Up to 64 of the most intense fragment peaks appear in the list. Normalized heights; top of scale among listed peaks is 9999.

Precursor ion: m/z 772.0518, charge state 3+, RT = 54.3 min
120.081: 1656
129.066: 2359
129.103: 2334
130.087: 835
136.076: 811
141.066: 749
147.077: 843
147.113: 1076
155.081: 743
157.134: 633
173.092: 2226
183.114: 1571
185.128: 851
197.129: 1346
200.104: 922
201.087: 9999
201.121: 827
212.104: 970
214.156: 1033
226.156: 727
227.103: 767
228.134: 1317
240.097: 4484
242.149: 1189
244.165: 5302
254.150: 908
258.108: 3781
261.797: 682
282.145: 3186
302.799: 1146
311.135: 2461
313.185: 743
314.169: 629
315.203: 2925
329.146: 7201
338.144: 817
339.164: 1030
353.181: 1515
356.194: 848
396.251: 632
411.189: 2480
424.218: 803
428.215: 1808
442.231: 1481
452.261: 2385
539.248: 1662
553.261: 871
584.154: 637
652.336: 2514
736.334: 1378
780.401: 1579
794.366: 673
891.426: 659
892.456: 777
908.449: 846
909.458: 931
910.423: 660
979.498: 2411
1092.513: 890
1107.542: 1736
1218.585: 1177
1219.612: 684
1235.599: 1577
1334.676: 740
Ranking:
1. [Gln->pyro-Glu]-QVAEQLAEQVQQAQQAEHAPK [99%]
PTMs: cyclisation to pyroglutamate on the N-terminus
Chemical formula: C98H156N30O35
Theoretical neutral mass: 2313.1349 Da
Error: -0.6 ppm
Backbone bonds with an ion: 14 of 20
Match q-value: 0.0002
Assignments:
120.081: 1656 unassigned
129.066: 2359 unassigned
129.103: 2334 y1-H2O
130.087: 835 y1-NH3
136.076: 811 unassigned
141.066: 749 unassigned
147.077: 843 unassigned
147.113: 1076 y1
155.081: 743 unassigned
157.134: 633 unassigned
173.092: 2226 unassigned
183.114: 1571 a2
185.128: 851 unassigned
197.129: 1346 unassigned
200.104: 922 unassigned
201.087: 9999 unassigned
201.121: 827 unassigned
212.104: 970 unassigned
214.156: 1033 unassigned
226.156: 727 y2-H2O
227.103: 767 unassigned
228.134: 1317 unassigned
240.097: 4484 unassigned
242.149: 1189 unassigned
244.165: 5302 y2
254.150: 908 a3
258.108: 3781 unassigned
261.797: 682 unassigned
282.145: 3186 b3
302.799: 1146 unassigned
311.135: 2461 internal-AEQ-H2O
313.185: 743 internal-QLA
314.169: 629 internal-LAE
315.203: 2925 y3
329.146: 7201 internal-AEQ
338.144: 817 internal-AEH
339.164: 1030 unassigned
353.181: 1515 unassigned
356.194: 848 internal-QVQ
396.251: 632 unassigned
411.189: 2480 b4
424.218: 803 unassigned
428.215: 1808 internal-VAEQ
442.231: 1481 internal-AEQL
452.261: 2385 y4
539.248: 1662 b5
553.261: 871 unassigned
584.154: 637 unassigned
652.336: 2514 b6
736.334: 1378 unassigned
780.401: 1579 y7
794.366: 673 unassigned
891.426: 659 y8-NH3
892.456: 777 unassigned
908.449: 846 y8
909.458: 931 y8 iso1
910.423: 660 unassigned
979.498: 2411 y9
1092.513: 890 unassigned
1107.542: 1736 y10
1218.585: 1177 y11-NH3
1219.612: 684 unassigned
1235.599: 1577 y11
1334.676: 740 y12

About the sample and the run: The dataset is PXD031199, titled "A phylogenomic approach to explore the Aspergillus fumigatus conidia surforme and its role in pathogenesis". Conditions of this sample: material: conidial surface peptides (trypsin shaving); medium: potato dextrose agar. Protein cleavage by trypsin. Instrument for these spectra: Q Exactive HF.